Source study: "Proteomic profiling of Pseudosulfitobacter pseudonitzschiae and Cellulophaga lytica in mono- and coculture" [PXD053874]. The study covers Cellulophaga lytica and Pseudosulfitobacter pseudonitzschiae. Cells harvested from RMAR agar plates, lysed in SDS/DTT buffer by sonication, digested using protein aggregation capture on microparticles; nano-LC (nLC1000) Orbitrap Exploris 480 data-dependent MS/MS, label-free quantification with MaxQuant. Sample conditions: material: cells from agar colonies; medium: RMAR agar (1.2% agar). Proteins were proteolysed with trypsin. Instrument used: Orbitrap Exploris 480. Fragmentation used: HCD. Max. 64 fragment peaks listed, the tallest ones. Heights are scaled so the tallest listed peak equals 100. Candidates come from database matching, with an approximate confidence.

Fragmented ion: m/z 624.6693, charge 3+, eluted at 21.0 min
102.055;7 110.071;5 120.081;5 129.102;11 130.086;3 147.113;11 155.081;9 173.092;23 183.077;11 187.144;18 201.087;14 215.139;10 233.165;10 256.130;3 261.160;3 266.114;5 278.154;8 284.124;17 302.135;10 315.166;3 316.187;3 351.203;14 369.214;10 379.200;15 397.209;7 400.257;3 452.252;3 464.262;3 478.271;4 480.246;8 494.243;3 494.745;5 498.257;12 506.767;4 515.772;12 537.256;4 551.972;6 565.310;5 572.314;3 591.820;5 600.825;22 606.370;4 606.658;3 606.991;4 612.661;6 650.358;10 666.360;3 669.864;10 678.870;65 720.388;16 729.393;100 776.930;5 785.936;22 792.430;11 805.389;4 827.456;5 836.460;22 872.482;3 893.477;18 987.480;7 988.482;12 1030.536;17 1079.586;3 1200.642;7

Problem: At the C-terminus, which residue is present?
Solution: Lysine, K.

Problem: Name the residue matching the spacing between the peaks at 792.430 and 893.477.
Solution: Subtraction gives 101.047, which matches the residue mass of threonine (T) (101.048).

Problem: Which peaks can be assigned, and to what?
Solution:
147.113 → y(1)
278.154 → y(2)
379.200 → y(3)
478.271 → y(4)
606.370 → y(5)
792.430 → y(7)
893.477 → y(8)
1030.536 → y(9)
515.772 → y(9)^2
572.314 → y(10)^2
1200.642 → y(11)
600.825 → y(11)^2
650.358 → y(12)^2
678.870 → y(13)^2
729.393 → y(14)^2
785.936 → y(15)^2
836.460 → y(16)^2
201.087 → b(2)
302.135 → b(3)
129.102 → y(1)-H2O
130.086 → y(1)-NH3
506.767 → y(9)-H2O^2
591.820 → y(11)-H2O^2
669.864 → y(13)-H2O^2
720.388 → y(14)-H2O^2
776.930 → y(15)-H2O^2
827.456 → y(16)-H2O^2
183.077 → b(2)-H2O
284.124 → b(3)-H2O
397.209 → b(4)-H2O
498.257 → b(5)-H2O
102.055 → a(1)
173.092 → a(2)
187.144 → int. TL-CO
215.139 → int. TL
315.166 → int. GEK
316.187 → int. TLT
110.071 → Imm-H

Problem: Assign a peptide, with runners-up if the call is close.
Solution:
* EATLTGVGLHTGEKVTMK, 99%

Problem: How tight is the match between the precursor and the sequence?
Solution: From the calculated m/z, 624.6680, an error of +2.0 ppm follows.

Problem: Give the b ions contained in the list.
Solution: b2 and b3.

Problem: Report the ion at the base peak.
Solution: The annotation at m/z 729.393 is y(14)^2, which stands for the last 14 residues (TGVGLHTGEKVTMK), charge 2+.